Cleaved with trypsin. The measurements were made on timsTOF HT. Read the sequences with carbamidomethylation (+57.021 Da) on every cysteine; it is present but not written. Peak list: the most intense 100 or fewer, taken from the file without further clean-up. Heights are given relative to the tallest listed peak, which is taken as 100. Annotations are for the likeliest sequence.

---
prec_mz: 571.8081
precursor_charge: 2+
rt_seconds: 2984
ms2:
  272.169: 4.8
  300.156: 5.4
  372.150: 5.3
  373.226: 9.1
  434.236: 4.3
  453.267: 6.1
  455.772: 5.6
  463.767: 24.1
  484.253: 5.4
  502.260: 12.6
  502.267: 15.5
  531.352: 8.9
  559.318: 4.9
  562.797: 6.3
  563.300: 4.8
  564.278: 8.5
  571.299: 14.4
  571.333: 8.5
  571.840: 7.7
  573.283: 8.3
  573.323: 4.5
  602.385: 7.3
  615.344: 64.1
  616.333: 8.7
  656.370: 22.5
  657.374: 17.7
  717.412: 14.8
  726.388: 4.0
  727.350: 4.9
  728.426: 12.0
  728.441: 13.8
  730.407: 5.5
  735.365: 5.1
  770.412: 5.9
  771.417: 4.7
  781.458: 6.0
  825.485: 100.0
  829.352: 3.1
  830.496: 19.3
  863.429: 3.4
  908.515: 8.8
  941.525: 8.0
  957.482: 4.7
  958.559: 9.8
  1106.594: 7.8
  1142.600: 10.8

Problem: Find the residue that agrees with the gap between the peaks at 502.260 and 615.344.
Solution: The residue mass of leucine or isoleucine (L/I) is 113.084, which matches the gap of 113.084.

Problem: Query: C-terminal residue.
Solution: R, arginine.

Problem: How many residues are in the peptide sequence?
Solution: Length: 10 residues.

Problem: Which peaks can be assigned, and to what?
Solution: {"272.169": "y2", "502.260": "y4", "615.344": "y5", "728.426": "y6", "825.485": "y7", "463.767": "y8^2", "484.253": "y4-18", "908.515": "y8-18", "562.797": "precursor-18^2", "1142.600": "precursor", "453.267": "int(PILE)", "563.300": "precursor-18^2 M+1"}

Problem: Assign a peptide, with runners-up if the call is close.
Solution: TDTPILETPR
Conf.: 99%
Next best: none in contention

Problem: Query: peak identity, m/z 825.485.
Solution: Assignment for m/z 825.485: y7, i.e. the last 7 residues (PILETPR), charge 1+.